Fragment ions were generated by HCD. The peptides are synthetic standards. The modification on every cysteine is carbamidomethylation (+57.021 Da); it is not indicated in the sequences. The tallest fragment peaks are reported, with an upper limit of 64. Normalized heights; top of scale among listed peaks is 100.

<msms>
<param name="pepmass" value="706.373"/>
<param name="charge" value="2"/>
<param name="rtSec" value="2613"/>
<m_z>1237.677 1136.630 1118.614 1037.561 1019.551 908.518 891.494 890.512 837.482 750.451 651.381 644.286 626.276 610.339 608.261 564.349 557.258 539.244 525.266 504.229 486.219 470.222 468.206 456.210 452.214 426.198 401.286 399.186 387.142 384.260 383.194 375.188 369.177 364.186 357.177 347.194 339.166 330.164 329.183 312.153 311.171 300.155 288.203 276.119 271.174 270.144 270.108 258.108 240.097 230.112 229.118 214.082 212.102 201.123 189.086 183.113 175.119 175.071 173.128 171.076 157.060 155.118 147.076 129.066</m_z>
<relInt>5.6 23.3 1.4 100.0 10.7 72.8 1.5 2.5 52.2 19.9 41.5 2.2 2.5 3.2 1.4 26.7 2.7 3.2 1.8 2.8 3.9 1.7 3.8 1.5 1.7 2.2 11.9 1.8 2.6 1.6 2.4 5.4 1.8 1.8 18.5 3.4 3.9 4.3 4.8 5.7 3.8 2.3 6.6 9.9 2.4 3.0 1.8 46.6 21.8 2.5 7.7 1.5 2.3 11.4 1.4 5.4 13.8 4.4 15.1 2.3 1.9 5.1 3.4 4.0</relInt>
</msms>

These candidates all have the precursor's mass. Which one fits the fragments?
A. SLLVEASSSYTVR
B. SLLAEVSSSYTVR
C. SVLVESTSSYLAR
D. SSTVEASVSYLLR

Candidate D.

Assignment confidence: 99%
Assigned peaks: 147.076 [a2], 157.060 [b2-H2O], 171.076 [int. ST-H2O], 173.128 [int. TV-CO], 175.071 [b2], 175.119 [y1], 183.113 [int. TV-H2O], 189.086 [int. ST], 201.123 [int. TV], 229.118 [int. VE], 258.108 [b3-H2O], 271.174 [y2-NH3], 276.119 [b3], 288.203 [y2], 300.155 [int. VEA], 312.153 [int. TVE-H2O], 330.164 [int. TVE], 347.194 [a4], 357.177 [b4-H2O], 364.186 [int. SYL], 375.188 [b4], 384.260 [y3-NH3], 401.286 [y3], 486.219 [b5-H2O], 504.229 [b5], 557.258 [b6-H2O], 564.349 [y4], 610.339 [y11-H2O^2], 644.286 [b7-H2O], 651.381 [y5], 750.451 [y6], 837.482 [y7], 890.512 [y8-H2O], 891.494 [y8-NH3], 908.518 [y8], 1019.551 [y9-H2O], 1037.561 [y9], 1118.614 [y10-H2O], 1136.630 [y10], 1237.677 [y11]